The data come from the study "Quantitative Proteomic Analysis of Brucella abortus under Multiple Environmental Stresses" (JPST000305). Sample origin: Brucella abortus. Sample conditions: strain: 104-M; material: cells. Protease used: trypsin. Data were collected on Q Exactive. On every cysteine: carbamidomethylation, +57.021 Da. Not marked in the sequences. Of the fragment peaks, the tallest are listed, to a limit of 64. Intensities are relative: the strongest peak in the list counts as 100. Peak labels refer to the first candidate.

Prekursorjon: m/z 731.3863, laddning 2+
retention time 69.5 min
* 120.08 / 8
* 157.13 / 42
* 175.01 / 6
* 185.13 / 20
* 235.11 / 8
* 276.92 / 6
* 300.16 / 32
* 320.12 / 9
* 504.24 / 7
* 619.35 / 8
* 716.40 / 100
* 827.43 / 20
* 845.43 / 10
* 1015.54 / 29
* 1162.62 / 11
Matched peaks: 619.35 is y5, 716.40 is y6 +P, 1015.54 is y9 +GIE, 1162.62 is y10 +F, 185.13 is b2 +AI, 300.16 is b3 +D, 504.24 is b5 +FG, 827.43 is y7-H2O, 157.13 is a2, 320.12 is int(DFG), 120.08 is immonium F
Assignment: AIDFGIEPPLFDK (confidence 0.99)
Calculated mass: 1460.7551 Da; Mass error: +2.0 ppm; Matched intensity: 91%; Backbone bonds with an ion: 6 of 12; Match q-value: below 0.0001; Protein match: Lon protease (lon, P0C113); Residues: 659-671; Neutral mass: 1460.758 Da; Stretches of unproven order: A1-I2, I6-E7, P9-K13